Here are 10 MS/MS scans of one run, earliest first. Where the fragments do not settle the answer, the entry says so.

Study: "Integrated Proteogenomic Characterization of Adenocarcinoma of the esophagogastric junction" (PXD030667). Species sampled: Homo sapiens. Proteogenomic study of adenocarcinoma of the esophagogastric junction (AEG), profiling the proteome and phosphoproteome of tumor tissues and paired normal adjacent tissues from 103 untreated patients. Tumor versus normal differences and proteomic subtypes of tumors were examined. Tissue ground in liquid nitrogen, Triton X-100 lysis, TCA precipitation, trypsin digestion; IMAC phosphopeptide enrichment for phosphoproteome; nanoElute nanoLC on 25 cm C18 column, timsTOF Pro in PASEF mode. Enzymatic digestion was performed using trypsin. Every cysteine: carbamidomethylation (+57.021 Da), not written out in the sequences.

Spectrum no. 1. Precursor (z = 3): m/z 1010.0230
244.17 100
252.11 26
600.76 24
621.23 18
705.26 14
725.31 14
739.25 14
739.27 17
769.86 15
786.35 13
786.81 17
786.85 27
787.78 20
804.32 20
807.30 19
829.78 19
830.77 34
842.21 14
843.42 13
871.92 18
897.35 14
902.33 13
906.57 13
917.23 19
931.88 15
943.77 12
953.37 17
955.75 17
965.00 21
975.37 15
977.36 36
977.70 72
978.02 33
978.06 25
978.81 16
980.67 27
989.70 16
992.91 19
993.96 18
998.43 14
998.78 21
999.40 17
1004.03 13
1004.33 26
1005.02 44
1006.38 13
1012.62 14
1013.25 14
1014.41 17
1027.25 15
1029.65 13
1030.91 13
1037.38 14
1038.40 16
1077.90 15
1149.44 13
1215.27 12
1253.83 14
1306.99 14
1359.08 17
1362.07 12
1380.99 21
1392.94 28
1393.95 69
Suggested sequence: HNQGDS(ph)DDDVEETHPM(ox)DGNDSDYDPK - 0.40; HNQGDSDDDVEETHPM(ox)DGNDSDY(ph)DPK - 0.10; other - 0.50
Fragment assignments (first sequence):
244.17,y(2)
977.70,parent-H3PO4 3+ iso1
977.36,parent-H3PO4 3+
1392.94,b(24) 2+
252.11,b(2)
804.32,y(14) 2+
621.23,b(6)-H3PO4
953.37,y(8)
1004.03,parent-H2O 3+

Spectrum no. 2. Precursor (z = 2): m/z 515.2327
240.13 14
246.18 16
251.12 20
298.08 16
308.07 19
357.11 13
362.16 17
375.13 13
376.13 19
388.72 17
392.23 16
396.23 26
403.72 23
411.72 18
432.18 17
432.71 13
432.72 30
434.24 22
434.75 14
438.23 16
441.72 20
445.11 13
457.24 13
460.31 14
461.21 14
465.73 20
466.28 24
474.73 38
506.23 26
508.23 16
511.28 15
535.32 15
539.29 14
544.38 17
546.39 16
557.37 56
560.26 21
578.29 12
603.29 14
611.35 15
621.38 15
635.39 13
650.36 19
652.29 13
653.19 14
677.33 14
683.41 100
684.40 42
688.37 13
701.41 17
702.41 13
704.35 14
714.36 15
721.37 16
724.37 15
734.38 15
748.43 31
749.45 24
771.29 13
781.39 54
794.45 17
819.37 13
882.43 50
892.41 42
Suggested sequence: M(ox)TGS(ph)PTLVK - 0.99
Calculated monoisotopic mass: 1028.4613 Da | Residues the ladder does not order: T6-L7, V8-K9
Fragment assignments:
683.41,y(7)-H3PO4
557.37,y(5)
781.39,y(7)
882.43,y(8)
432.72,y(8)-H2O 2+
506.23,parent-H2O 2+
441.72,y(8) 2+
246.18,y(2)
724.37,y(6)
460.31,y(4)
653.19,b(6)-H2O
375.13,b(4)-H3PO4

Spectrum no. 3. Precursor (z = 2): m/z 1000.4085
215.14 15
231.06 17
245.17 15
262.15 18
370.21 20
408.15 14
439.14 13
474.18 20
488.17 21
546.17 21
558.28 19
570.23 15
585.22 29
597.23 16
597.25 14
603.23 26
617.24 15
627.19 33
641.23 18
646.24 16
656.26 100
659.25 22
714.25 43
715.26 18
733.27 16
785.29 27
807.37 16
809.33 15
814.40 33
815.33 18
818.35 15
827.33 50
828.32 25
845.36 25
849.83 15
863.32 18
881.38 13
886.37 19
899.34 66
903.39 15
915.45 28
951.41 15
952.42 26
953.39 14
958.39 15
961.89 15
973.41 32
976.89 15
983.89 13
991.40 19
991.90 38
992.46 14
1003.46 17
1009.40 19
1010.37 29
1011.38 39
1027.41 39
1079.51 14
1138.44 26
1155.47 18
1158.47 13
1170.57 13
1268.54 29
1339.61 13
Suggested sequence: SVGDDEELQQNESGTS(ph)PK - 0.75; SVGDDEELQQNESGT(ph)SPK - 0.10; other - 0.15
Fragment assignments (first sequence):
656.26,y(6)
899.34,y(8)
827.33,b(8)-H2O
714.25,b(7)-H2O
1027.41,y(9)
991.90,parent-NH3 2+
973.41,b(9)
1010.37,y(9)-NH3
585.22,b(6)-H2O
1268.54,y(11)
603.23,b(6)
1138.44,y(10)-NH3
845.36,b(8)
474.18,b(5)
558.28,y(6)-H3PO4
991.40,parent-H2O 2+
1009.40,y(9)-H2O
1155.47,y(10)
951.41,parent-H3PO4 2+
1170.57,y(11)-H3PO4

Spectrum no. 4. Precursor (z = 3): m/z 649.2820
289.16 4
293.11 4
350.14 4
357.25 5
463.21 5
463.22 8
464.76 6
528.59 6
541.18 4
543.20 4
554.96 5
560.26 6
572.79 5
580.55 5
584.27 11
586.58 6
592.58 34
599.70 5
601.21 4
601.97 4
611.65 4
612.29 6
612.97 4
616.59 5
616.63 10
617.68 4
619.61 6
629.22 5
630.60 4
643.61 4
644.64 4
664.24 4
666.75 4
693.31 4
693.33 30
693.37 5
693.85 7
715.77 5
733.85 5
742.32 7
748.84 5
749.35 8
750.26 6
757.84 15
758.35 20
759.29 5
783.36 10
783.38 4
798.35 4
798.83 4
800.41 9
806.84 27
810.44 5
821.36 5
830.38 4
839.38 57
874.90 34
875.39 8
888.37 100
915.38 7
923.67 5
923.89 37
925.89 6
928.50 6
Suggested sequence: VAYEGS(ph)DSEKGEGAEPLK - 0.90; VAYEGSDS(ph)EKGEGAEPLK - 0.05
Calculated monoisotopic mass: 1944.8354 Da | Residues the ladder does not order: G5-D7, S8-E9, G11-E12, G13-E15, P16-K18
Fragment assignments (first sequence):
888.37,y(16) 2+
839.38,y(16)-H3PO4 2+
923.89,y(17) 2+
874.90,y(17)-H3PO4 2+
592.58,y(16) 3+
693.33,y(14)-H3PO4 2+
806.84,y(15) 2+
757.84,y(15)-H3PO4 2+
616.63,parent-H3PO4 3+
800.41,y(8)
463.22,b(4)
915.38,y(17)-NH3 2+
742.32,y(14) 2+
928.50,y(9)
464.76,y(9) 2+
572.79,y(11) 2+
357.25,y(3)
293.11,YE internal
783.38,y(8)-NH3
666.75,b(12) 2+
643.61,parent-NH3 3+

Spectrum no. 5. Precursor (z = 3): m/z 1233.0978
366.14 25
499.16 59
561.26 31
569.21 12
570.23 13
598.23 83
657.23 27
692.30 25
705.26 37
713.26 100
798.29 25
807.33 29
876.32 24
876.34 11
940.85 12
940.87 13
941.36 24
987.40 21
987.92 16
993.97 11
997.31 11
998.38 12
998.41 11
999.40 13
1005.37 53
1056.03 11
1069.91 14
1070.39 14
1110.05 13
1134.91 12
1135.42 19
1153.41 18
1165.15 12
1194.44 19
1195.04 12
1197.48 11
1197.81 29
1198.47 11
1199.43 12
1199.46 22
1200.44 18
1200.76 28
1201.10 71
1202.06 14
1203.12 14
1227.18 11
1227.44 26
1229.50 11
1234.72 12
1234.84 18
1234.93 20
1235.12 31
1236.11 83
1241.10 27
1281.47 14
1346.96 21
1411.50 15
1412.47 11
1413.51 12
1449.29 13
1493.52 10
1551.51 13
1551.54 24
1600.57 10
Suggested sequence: (pyro)-QEEEVDYES(ph)EEEEEREGEENDDEDMQEER - 0.90
Calculated monoisotopic mass: 3696.2850 Da | Residues the ladder does not order: Q1-E3, S9-E12, R15-E16, G17-E18, E19-E23, Q26-R29
Fragment assignments:
713.26,b(6)
598.23,b(5)
499.16,b(4)
1005.37,b(8)
705.26,y(11) 2+
561.26,y(4)
807.33,y(6)
1227.44,parent-NH3 3+
692.30,y(5)
798.29,y(13) 2+
876.32,b(7)
1346.96,y(21) 2+
1200.44,parent-H3PO4 3+
1411.50,y(22) 2+
1069.91,y(17) 2+
940.87,y(15) 2+
1110.05,y(26) 3+

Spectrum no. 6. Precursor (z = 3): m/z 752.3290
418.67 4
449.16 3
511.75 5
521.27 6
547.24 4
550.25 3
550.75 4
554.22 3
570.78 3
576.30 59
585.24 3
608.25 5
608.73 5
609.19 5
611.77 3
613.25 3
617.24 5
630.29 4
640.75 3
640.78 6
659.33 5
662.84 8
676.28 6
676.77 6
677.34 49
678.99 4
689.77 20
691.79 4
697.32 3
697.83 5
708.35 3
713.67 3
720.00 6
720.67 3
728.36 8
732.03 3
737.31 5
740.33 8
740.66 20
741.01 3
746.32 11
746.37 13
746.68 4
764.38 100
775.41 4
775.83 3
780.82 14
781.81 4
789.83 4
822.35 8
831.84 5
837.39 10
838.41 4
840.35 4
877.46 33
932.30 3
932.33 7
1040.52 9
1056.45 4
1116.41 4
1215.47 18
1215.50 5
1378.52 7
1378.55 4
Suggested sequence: DTCYS(ph)PKPSVYLSTPSSASK - 0.80; other - 0.20
Fragment assignments:
764.38,y(8)
576.30,y(6)
677.34,y(7)
877.46,y(9)
689.77,b(11) 2+
1215.47,b(10)
780.82,b(13)-H2O 2+
746.37,y(8)-H2O
746.32,b(12) 2+
1040.52,y(10)
932.33,b(7)
640.78,b(11)-H3PO4 2+
511.75,y(10)-H2O 2+
831.84,b(14)-NH3 2+
609.19,b(5)-H3PO4
608.25,b(10) 2+
659.33,y(7)-H2O
737.31,b(12)-H2O 2+
789.83,b(13) 2+
1378.55,b(11)
1116.41,b(9)
840.35,b(14) 2+
697.32,b(12)-H3PO4 2+

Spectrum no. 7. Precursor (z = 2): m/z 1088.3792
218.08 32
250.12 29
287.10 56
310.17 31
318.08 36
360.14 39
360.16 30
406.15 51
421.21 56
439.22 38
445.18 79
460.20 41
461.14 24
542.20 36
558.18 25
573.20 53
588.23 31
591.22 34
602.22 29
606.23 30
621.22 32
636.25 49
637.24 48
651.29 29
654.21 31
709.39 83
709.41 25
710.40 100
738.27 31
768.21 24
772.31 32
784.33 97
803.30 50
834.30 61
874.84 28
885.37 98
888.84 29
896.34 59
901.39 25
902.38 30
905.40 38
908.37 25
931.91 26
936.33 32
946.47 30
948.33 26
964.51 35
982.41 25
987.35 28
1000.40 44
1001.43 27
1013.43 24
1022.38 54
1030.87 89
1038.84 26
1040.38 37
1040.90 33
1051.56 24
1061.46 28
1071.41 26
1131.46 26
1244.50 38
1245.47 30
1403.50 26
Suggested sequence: GDNWYS(ph)EDEDTDTEEYK - 0.99
Calculated monoisotopic mass: 2174.7477 Da | Residues the ladder does not order: G1-N3, W4-Y5, S6-E7, D8-E9, D12-E14, E15-K17
Fragment assignments:
885.37,y(7)
784.33,y(6)
834.30,b(7)-H3PO4
896.34,y(14)-H3PO4 2+
287.10,b(3)
421.21,y(3)-H2O
803.30,y(13)-H3PO4 2+
636.25,b(5)
1000.40,y(8)
360.14,TEE internal
439.22,y(3)
1244.50,y(10)
936.33,y(14)-H2O 2+
651.29,y(5)-H2O
982.41,y(8)-H2O

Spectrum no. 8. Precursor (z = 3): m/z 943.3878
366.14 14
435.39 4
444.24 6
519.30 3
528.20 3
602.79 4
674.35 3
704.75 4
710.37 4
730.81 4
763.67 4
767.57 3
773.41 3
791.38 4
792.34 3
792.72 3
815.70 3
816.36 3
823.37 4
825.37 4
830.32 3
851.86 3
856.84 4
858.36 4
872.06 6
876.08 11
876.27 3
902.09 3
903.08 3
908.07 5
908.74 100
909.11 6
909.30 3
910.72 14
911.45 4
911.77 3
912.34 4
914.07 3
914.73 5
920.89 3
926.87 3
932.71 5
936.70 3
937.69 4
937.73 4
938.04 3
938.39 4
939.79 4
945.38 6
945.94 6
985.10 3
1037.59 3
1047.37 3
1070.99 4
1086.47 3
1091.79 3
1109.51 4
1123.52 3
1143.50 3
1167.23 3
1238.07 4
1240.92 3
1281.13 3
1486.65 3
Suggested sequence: KSEDSLLRNS(ph)DEEES(ph)ASESELWK - 0.15; KSEDSLLRNS(ph)DEEESAS(ph)ESELWK - 0.10; KS(ph)EDSLLRNSDEEES(ph)ASESELWK - 0.05; KSEDSLLRNSDEEES(ph)AS(ph)ESELWK - 0.05; other - 0.65
Fragment assignments (first sequence):
910.72,parent-H3PO4 3+
856.84,b(14) 2+
937.73,parent-NH3 3+
791.38,y(6)
926.87,b(16)-H3PO4 2+
792.34,b(13) 2+
773.41,b(7)

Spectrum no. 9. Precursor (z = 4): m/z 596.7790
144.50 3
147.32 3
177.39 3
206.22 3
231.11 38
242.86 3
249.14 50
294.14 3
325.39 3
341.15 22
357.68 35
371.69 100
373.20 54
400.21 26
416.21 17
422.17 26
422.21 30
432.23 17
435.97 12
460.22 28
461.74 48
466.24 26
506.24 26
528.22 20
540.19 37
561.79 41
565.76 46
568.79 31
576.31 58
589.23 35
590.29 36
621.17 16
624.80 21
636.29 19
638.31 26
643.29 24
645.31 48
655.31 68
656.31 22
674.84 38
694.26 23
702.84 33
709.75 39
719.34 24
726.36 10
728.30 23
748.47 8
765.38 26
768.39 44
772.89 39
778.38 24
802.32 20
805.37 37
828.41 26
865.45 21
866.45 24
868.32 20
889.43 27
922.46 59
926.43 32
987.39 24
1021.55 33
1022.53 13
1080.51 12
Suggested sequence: GQHVPGS(ph)PFQFTVGPLGEGGAHK - 0.90
Calculated monoisotopic mass: 2383.1110 Da | Residues the ladder does not order: G1-V4, P5-P8, Q10-F11, G17-K23
Fragment assignments:
371.69,b(8)-H3PO4 2+
655.31,y(7)
922.46,y(10)
461.74,y(10) 2+
645.31,b(7)-H3PO4
768.39,y(8)
561.79,y(12) 2+
772.89,y(15) 2+
540.19,S(ph)PFQ internal
1021.55,y(11)
422.21,b(4)
889.43,b(9)-H3PO4
987.39,b(9)
694.26,PGS(ph)PFQ internal
865.45,y(9)

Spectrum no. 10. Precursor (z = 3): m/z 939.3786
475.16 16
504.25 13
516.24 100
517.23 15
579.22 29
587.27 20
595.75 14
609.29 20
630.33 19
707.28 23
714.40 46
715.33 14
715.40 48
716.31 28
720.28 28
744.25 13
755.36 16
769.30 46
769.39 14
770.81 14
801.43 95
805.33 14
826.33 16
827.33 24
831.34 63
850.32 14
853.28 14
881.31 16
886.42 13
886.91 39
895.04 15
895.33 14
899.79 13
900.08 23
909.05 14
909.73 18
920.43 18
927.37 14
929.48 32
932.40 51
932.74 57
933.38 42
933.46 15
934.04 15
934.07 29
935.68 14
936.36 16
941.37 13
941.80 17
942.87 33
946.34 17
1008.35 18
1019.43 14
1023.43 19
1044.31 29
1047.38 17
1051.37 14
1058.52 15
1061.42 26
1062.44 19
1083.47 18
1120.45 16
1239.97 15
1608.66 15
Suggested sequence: GSS(ph)PGIQDTLEAEDGAFETDEAPEDR - 0.70; GS(ph)SPGIQDTLEAEDGAFETDEAPEDR - 0.20
Fragment assignments (first sequence):
516.24,y(4)
831.34,y(7)
932.40,y(8)
933.38,parent-H2O 3+
579.22,b(6)
716.31,y(6)
1061.42,y(9)
707.28,b(7)
587.27,y(5)
609.29,b(7)-H3PO4
826.33,y(15) 2+
1608.66,b(16)
595.75,y(10)-H2O 2+